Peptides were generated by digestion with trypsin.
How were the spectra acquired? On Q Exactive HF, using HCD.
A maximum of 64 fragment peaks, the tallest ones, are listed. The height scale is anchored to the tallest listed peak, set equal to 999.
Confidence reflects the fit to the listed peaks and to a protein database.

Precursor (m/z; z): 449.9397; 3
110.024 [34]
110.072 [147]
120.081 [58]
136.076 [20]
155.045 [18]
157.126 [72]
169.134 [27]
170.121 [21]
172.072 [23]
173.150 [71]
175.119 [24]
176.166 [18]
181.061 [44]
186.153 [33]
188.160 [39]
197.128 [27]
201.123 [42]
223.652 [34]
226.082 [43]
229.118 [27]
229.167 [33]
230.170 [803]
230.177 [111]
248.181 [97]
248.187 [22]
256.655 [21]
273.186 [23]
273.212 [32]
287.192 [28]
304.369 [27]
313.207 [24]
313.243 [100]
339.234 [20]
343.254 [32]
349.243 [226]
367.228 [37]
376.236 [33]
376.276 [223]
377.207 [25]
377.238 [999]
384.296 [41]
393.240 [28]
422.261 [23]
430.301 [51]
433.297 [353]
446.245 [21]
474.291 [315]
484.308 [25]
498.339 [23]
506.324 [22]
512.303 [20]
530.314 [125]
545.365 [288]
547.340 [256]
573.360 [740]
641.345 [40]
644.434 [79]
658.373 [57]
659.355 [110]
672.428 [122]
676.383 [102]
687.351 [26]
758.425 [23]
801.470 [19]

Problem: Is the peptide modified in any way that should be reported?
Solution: Yes. Modification(s): a TMT 6/10/11-plex tag on the N-terminus and a TMT 6/10/11-plex tag on K8.

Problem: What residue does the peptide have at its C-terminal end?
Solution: Residue: lysine (K).

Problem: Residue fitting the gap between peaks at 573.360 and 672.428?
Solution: Difference 99.068, in line with valine (V) (residue mass 99.068).

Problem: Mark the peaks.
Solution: y1 +K[TMT6plex] = 376.276, y2 +G = 433.297, y3 +N = 547.340, y4 +E = 676.383, b1 +[TMT6plex]-F = 377.238, b2 +P = 474.291, b3 +V = 573.360, b4 +V = 672.428, b5 +E = 801.470, y3-NH3 = 530.314, y4-H2O = 658.373, y4-NH3 = 659.355, y5-NH3 = 758.425, a1 = 349.243, a3 = 545.365, a4 = 644.434, internal PV-CO = 169.134, internal NG = 172.072, internal PV = 197.128, internal VE-CO = 201.123, internal VE = 229.118, imm. F = 120.081, tag ion = 230.170

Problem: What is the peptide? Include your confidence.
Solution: [TMT6plex]-FPVVENGK[TMT6plex] 99%

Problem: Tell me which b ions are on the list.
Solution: b1, b2, b3, b4 and b5.

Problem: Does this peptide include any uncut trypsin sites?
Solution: None present.